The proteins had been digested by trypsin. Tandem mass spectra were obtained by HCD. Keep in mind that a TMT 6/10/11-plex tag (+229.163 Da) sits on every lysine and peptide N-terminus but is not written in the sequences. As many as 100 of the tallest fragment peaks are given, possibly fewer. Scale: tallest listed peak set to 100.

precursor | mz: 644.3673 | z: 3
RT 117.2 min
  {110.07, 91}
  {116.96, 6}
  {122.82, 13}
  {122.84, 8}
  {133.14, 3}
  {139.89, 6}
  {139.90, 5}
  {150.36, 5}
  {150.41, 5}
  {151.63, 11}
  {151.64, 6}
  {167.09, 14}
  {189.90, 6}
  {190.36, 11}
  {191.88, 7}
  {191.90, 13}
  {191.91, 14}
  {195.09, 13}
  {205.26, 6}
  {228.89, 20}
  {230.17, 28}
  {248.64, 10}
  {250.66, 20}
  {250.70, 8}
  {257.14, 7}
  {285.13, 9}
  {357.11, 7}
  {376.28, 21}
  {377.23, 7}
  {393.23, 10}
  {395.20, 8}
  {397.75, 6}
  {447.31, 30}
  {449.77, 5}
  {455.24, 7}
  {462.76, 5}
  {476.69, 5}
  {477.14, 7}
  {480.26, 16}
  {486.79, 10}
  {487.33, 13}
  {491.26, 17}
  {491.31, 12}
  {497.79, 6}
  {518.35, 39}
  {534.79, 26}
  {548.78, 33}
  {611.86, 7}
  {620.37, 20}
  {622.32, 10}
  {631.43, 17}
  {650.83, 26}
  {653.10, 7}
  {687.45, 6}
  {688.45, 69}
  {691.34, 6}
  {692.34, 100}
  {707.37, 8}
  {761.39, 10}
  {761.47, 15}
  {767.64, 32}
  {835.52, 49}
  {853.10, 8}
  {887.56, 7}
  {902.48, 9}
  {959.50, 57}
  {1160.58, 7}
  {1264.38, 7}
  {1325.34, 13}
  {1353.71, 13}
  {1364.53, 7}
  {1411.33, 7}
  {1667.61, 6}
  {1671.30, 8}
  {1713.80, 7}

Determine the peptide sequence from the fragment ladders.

The neutral mass is 1930.080 Da for the 3+ precursor at m/z 644.3673.

In the y series, reading runs from the C-terminus and begins at water plus a proton (19.018):
y1 376.28: +357.26 = K(+229.16)
y2 447.31: +71.03 = A
y3 518.35: +71.04 = A
y4 631.43: +113.08 = L/I
y5 688.45: +57.02 = G
y6 835.52: +147.07 = F
Beyond the last y ion, up to the whole peptide (MH+): 1095.57 = a gap that this step does not resolve

The b series is read from the N-terminus and starts from a proton (1.007):
b1 393.23: +392.22 = Y with the terminal +229.16
b2 480.26: +87.03 = S
b4 692.34: +212.08 = maybe D + P; order not shown
b6 902.48: +210.14 = maybe L/I + P; order not shown
b7 959.50: +57.02 = G

Across the two ladders, b 959.50 to the complement of y 835.52: 137.07 = H

Combined: YS<gap 212.08><gap 210.14>GHFGLAAK. These steps give only the mass of each gap. I and L are not distinguished.

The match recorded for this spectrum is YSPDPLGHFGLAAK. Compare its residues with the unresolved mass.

- PD: calculated 212.080, observed 212.08
- PL: calculated 210.137, observed 210.14
The peptide's calculated mass is 1930.072 Da.

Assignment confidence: very strong, 99%
Marked peaks:
y1 +K	376.28
y2 +A	447.31
y3 +A	518.35
y4 +L	631.43
y5 +G	688.45
y6 +F	835.52
y7^2 +H	486.79
y10^2 +PLG	620.37
b1 +Y	393.23
b2 +S	480.26
b4 +PD	692.34
b6 +PL	902.48
b7 +G	959.50
b8^2 +H	548.78
b9^2 +F	622.32
b10^2 +G	650.83
b11^2 +L	707.37
y10-NH3^2	611.86
GH-CO internal	167.09
GH internal	195.09
HF-CO internal	257.14
HF internal	285.13
LGHF internal	455.24
imm H	110.07
cleaved tag	230.17